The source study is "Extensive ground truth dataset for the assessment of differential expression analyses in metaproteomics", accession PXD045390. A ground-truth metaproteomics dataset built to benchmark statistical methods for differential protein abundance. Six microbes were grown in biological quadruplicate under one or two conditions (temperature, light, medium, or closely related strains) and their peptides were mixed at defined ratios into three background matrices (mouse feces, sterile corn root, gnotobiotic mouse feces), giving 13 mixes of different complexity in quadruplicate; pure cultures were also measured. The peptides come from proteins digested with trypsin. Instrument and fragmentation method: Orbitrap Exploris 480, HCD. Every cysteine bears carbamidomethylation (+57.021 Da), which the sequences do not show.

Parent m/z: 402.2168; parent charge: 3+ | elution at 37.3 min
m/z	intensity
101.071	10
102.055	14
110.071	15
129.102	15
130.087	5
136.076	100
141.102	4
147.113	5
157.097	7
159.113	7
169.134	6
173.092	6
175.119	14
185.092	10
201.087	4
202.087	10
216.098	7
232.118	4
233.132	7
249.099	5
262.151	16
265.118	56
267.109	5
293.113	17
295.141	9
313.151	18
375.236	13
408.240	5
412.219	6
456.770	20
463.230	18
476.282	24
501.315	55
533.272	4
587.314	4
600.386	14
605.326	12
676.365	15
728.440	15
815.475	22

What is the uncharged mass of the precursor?
That works out to 1203.629 Da: (m/z − 1.00728) × 3.

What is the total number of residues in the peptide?
10 residues.

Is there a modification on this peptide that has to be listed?
None.

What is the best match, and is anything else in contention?
* YEPSQVPTKR (confidence 99%)

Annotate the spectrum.
175.119 y1
501.315 y4
600.386 y5
728.440 y6
815.475 y7
408.240 y7++
456.770 y8++
293.113 b2
265.118 a2
157.097 internal PS-CO
185.092 internal PS
216.098 internal SQ
295.141 internal PSQ-H2O
313.151 internal PSQ
412.219 internal PSQV
101.071 Q immonium
102.055 E immonium
136.076 Y immonium
Probable second peptide in the scan: M(ox)IEHAETLSR, charge 3, m/z 401.53; its peaks: y2 262.151, y3 375.236, y4 476.282, y5 605.326, y6 676.365